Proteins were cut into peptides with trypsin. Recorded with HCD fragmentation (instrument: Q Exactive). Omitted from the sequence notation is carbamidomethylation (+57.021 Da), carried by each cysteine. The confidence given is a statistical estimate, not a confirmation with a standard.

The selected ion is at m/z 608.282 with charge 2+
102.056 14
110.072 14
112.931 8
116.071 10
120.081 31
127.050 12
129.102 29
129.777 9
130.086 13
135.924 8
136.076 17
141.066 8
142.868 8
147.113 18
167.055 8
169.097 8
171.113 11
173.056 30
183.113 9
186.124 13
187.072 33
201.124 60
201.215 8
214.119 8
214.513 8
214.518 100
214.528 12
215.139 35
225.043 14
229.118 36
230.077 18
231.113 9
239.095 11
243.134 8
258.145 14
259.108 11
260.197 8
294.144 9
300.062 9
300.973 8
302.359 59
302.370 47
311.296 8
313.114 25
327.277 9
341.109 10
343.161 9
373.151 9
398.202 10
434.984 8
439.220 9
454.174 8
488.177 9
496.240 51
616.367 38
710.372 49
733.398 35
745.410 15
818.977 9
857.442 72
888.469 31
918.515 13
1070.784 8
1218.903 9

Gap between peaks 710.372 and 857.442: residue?
The interval measures 147.070 and matches phenylalanine (F), residue mass 147.068.

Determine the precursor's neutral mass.
Applying (m/z − 1.00728) × 2 yields 1214.549 Da.

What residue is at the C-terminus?
Lysine (K)

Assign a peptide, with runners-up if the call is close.
1. GDGEFTIGYEK (confidence 99%)

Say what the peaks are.
147.11 y1, 439.22 y3, 496.24 y4, 710.37 y6, 857.44 y7, 173.06 b2, 230.08 b3, 129.10 y1-H2O, 130.09 y1-NH3, 258.15 y2-H2O, 341.11 b4-H2O, 488.18 b5-H2O, 102.06 imm(E), 120.08 imm(F), 136.08 imm(Y)

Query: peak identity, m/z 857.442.
The m/z 857.442 peak is y7, meaning the last 7 residues (FTIGYEK), charge 1+.

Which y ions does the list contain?
y1, y3, y4, y6 and y7.

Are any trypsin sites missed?
No missed cleavages.